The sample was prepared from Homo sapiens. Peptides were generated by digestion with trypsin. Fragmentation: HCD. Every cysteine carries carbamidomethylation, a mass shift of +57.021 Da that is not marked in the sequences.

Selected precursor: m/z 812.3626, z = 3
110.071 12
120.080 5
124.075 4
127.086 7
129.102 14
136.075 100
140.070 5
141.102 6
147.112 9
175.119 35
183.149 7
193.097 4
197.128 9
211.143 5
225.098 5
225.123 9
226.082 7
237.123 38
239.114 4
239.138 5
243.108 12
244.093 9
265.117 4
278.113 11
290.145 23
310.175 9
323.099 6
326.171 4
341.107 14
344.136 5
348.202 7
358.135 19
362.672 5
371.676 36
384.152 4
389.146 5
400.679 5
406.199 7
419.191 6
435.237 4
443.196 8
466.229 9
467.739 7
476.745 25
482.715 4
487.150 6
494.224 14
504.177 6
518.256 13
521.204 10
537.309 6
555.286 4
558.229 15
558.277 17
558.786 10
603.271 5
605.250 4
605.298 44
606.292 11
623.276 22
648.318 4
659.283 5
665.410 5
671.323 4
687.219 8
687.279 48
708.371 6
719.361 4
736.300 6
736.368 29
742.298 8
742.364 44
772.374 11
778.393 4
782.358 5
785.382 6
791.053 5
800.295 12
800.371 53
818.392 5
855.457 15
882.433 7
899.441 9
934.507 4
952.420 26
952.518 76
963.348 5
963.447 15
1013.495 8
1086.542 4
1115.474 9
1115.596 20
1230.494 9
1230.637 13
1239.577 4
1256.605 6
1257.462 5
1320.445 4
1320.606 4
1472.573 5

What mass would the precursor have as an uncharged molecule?
Mass (neutral) 2434.066 Da, computed as (m/z − 1.00728) × 3.

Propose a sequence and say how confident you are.
[+42.0106]-PTMADELYNQDYPIHSVEDR
Confidence in the match: 0.99

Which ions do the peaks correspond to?
175.119 [y1] | 290.145 [y2] | 419.191 [y3] | 518.256 [y4] | 371.676 [y6 2+] | 476.745 [y8 2+] | 558.277 [y9 2+] | 140.070 [b1] | 443.196 [b4] | 362.672 [y6-H2O 2+] | 467.739 [y8-H2O 2+] | 348.202 [int(PIH)] | 358.135 [int(NQD)] | 406.199 [int(ELY)] | 435.237 [int(PIHS)] | 110.071 [imm H] | 136.075 [imm Y]

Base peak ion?
The peak at m/z 136.075 is assigned to imm Y, which represents the immonium ion of tyrosine.

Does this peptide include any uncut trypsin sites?
No missed sites.